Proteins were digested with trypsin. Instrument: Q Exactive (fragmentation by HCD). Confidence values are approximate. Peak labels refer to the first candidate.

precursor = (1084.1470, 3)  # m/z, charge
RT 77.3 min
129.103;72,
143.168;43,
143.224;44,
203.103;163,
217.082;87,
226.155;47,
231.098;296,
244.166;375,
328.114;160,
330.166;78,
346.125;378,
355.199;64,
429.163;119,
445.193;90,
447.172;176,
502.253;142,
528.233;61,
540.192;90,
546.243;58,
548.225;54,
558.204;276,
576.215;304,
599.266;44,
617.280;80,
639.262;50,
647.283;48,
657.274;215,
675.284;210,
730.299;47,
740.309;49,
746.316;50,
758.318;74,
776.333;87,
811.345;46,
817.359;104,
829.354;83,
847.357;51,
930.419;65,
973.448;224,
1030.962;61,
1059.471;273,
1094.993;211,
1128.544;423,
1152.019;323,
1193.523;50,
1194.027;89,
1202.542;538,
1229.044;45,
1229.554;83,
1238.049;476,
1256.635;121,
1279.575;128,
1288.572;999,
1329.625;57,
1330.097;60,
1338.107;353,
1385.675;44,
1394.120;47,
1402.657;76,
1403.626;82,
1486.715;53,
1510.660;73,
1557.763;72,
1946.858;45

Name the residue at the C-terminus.
Lysine [K].

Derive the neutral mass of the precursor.
It is 3249.419 Da, since (m/z − 1.00728) × 3 gives that value.

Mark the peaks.
y1-H2O = 129.103, a2 = 203.103, internal-DT = 217.082, y2-H2O = 226.155, b2 = 231.098, y2 = 244.166, b3-H2O = 328.114, internal-TEV = 330.166, b3 = 346.125, y3-H2O = 355.199, b4-H2O = 429.163, internal-DTEV = 445.193, b4 = 447.172, y4 = 502.253, b5-H2O = 558.204, b5 = 576.215, y5-H2O = 599.266, y5 = 617.280, b6-H2O = 657.274, b6 = 675.284, y6 = 746.316, b7-H2O = 758.318, b7 = 776.333, y7 = 817.359, b8-H2O = 829.354, y18²⁺ = 973.448, y19²⁺ = 1030.962, y20²⁺ = 1059.471, y21²⁺ = 1094.993, y10 = 1128.544, y22²⁺ = 1152.019, y23-H2O²⁺ = 1193.523, y23-NH3²⁺ = 1194.027, y23²⁺ = 1202.542, y24-H2O²⁺ = 1229.044, y24-NH3²⁺ = 1229.554, y24²⁺ = 1238.049, y11 = 1256.635, y25-H2O²⁺ = 1279.575, y25²⁺ = 1288.572, y26²⁺ = 1338.107, y12 = 1385.675, y27-NH3²⁺ = 1394.120, y13 = 1486.715, y29²⁺ = 1510.660, y14 = 1557.763

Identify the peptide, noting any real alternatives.
TEDTEVTATNAGDGSEDATEKPTLAEDEEPK (prob. 99%)

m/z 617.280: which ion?
The peak at m/z 617.280 is the ion y5, which here means the last 5 residues (DEEPK), charge 1+.

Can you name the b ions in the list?
b2, b3, b4, b5, b6 and b7.